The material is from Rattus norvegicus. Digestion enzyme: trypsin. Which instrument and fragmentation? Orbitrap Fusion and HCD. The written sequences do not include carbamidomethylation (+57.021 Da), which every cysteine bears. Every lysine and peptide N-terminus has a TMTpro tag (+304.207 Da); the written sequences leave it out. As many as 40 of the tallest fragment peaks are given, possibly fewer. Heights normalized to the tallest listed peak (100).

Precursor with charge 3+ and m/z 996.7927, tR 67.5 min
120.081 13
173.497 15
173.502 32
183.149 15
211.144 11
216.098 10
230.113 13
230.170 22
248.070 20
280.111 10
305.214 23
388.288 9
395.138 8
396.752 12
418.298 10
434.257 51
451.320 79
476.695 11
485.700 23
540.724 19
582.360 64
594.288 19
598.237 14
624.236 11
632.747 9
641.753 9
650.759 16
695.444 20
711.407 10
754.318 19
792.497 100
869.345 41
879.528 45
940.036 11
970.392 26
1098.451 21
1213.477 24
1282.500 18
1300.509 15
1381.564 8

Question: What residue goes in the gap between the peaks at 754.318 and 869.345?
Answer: Between the peaks lies a gap of 115.027, matching aspartate (D), for which the residue mass is 115.027.

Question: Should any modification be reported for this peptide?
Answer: No, there is none to report.

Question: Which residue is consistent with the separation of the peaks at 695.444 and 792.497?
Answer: The gap amounts to 97.053; the matching residue is proline (P) at residue mass 97.053.

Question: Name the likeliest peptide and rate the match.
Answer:
  ECCDTQDSVSCFSTQSPLMK	secure

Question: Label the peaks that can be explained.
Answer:
* 451.320 = y1
* 582.360 = y2
* 695.444 = y3
* 792.497 = y4
* 396.752 = y4^2
* 879.528 = y5
* 434.257 = b1
* 594.288 = b2
* 754.318 = b3
* 869.345 = b4
* 970.392 = b5
* 1098.451 = b6
* 1213.477 = b7
* 1300.509 = b8
* 1282.500 = b8-18
* 1381.564 = b9-18
* 183.149 = internal PL-28
* 211.144 = internal PL
* 216.098 = internal QS
* 230.113 = internal TQ
* 248.070 = internal SC
* 395.138 = internal SCF
* 120.081 = immonium F
* 305.214 = cleaved tag

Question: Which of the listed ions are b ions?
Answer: b1, b2, b3, b4, b5, b6, b7 and b8.

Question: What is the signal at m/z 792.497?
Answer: At m/z 792.497: y4, corresponding to the last 4 residues (PLMK), charge 1+.

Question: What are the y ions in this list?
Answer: y1, y2, y3, y4 and y5.